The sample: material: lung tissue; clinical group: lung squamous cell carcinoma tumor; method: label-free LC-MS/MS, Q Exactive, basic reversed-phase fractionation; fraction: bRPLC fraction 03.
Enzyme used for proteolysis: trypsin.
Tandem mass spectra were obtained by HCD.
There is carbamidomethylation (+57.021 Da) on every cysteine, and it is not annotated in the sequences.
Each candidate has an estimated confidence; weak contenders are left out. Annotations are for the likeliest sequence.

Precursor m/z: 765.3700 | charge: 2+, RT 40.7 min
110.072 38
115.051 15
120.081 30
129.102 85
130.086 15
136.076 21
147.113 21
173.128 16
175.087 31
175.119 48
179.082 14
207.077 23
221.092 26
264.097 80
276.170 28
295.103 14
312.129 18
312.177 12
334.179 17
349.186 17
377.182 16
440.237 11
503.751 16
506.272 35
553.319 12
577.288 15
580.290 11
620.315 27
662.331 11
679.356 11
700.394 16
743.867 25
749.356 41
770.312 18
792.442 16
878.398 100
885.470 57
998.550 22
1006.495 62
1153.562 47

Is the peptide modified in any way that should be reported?
Yes. Reportable: carbamylation on the N-terminus.

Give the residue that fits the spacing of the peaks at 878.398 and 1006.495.
The gap amounts to 128.097; the matching residue is lysine (K) at residue mass 128.095.

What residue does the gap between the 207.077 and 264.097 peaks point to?
A gap of 57.020 fits glycine (G), residue mass 57.021.

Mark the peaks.
175.12 → y(1)
506.27 → y(4)
620.32 → y(5)
749.36 → y(6)
878.40 → y(7)
1006.50 → y(8)
503.75 → y(8)^2
1153.56 → y(9)
577.29 → y(9)^2
207.08 → b(1)
264.10 → b(2)
377.18 → b(3)
179.08 → a(1)
349.19 → a(3)
276.17 → int. FK
120.08 → immonium F
136.08 → immonium Y

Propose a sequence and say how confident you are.
(+43.01)-YGLFKEENPYAR
How sure: near certain, 99%

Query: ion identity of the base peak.
m/z 878.398 is y(7): the last 7 residues (EENPYAR), charge 1+.

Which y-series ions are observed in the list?
y1, y4, y5, y6, y7, y8 and y9.

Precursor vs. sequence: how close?
m/z (calc) = 765.3728; error = -3.7 ppm.